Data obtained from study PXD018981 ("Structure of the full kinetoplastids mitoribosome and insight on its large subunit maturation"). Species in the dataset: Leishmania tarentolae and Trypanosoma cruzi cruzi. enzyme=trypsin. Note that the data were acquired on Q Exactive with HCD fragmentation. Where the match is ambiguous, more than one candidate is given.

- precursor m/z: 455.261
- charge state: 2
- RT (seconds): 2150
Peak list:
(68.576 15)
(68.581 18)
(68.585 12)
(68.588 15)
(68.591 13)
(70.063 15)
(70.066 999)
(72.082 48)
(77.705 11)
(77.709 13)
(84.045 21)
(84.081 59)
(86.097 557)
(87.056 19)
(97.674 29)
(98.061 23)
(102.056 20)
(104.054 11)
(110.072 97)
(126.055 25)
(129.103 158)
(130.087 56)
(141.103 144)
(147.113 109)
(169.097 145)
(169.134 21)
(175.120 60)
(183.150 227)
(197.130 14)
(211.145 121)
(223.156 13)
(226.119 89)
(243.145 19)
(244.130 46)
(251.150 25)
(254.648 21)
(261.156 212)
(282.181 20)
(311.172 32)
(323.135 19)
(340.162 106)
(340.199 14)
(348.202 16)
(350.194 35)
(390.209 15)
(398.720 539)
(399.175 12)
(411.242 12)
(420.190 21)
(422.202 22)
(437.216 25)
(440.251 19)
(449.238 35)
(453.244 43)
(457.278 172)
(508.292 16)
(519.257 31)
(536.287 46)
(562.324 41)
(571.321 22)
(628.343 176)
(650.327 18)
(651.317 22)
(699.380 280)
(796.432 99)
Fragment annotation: 147.113 [y1 +K], 261.156 [y2 +N], 457.278 [y4 +PV], 571.321 [y5 +N], 628.343 [y6 +G], 699.380 [y7 +A], 350.194 [y7++], 796.432 [y8 +P], 398.720 [y8++], 211.145 [b2 +LP], 282.181 [b3 +A], 453.244 [b5 +GN], 129.103 [y1-H2O], 130.087 [y1-NH3], 243.145 [y2-H2O], 244.130 [y2-NH3], 440.251 [y4-NH3], 390.209 [y8-NH3++], 183.150 [a2], 141.103 [int(PA-CO)], 169.097 [int(PA)], 169.134 [int(PV-CO)], 197.130 [int(PV)], 226.119 [int(PAG)], 311.172 [int(NPV)], 340.162 [int(PAGN)], 437.216 [int(PAGNP)], 536.287 [int(PAGNPV)], 70.066 [Imm-P], 72.082 [Imm-V], 84.081 [Imm-K-NH3], 86.097 [Imm-L/I], 87.056 [Imm-N]
Assignment: LPAGNPVNK [0.99]
Formula: C40H68N12O12 | Calculated monoisotopic mass: 908.5080 Da | Matched intensity: 86% | Residues the ladder does not order: P6-V7